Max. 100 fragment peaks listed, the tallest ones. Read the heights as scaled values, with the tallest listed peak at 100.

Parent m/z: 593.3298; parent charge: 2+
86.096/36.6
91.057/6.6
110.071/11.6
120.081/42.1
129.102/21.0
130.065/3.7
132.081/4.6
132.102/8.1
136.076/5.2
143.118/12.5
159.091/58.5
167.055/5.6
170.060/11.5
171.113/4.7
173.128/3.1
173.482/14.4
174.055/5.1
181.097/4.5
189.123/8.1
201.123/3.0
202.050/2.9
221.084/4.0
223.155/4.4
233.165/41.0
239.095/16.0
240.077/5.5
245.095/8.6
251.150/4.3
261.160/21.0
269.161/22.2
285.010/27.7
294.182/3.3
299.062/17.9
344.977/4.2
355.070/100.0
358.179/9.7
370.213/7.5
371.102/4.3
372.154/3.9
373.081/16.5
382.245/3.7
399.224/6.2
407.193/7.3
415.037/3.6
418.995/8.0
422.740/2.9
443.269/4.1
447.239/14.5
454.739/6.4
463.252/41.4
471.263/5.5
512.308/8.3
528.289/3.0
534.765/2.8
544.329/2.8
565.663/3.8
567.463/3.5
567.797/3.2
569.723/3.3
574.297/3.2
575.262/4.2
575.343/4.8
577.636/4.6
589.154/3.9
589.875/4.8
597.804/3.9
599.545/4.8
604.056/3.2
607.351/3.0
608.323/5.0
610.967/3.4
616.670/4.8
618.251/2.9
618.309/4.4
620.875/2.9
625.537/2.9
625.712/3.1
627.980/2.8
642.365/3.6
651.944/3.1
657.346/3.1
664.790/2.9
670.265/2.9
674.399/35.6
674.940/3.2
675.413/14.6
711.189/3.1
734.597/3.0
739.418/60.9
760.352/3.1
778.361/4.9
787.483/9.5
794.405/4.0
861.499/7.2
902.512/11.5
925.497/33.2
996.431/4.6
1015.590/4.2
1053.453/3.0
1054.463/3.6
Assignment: FIWPM[+15.9949]LIHI
P(correct): 0.99
Modified residues: oxidation on M5; Backbone bonds with an ion: 6 of 8; Protein: ATP-dependent RNA helicase DDX42 (DDX42, Q86XP3); Observed mass: 1184.645 Da; Order not shown by the fragments: F1-I2, M5-L6
Annotated peaks: 132.10 is y1, 269.16 is y2, 382.25 is y3, 642.37 is y5, 739.42 is y6, 370.21 is y6++, 925.50 is y7, 463.25 is y7++, 261.16 is b2, 447.24 is b3, 251.15 is y2-H2O, 861.50 is y7-CH4SO, 233.17 is a2, 358.18 is internal PM[+15.9949]L, 471.26 is internal PM[+15.9949]LI, 608.32 is internal PM[+15.9949]LIH, 86.10 is Imm-L/I, 110.07 is Imm-H, 120.08 is Imm-F, 159.09 is Imm-W
Further peaks fit a co-eluting peptide: GLLDLPFRVGV (2+, m/z 593.35): 171.11 is b2, 399.22 is b4, 512.31 is b5, 674.40 is y6, 787.48 is y7, 902.51 is y8, 1015.59 is y9

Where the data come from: Organism of origin: Homo sapiens. Sample details: run type: fraction series; strain: SK-N-MC expressing HLA-A*02:01; material: cells; health: Ewing sarcoma; treatment: interferon gamma; dose: 100 IU/mL; time: 24 h; extract: HLA class I peptides (bb7.2 immunoprecipitation); fraction: 4. Sample preparation did not include digestion with a protease. The mass spectrometer used was Orbitrap Fusion, with HCD as the fragmentation method.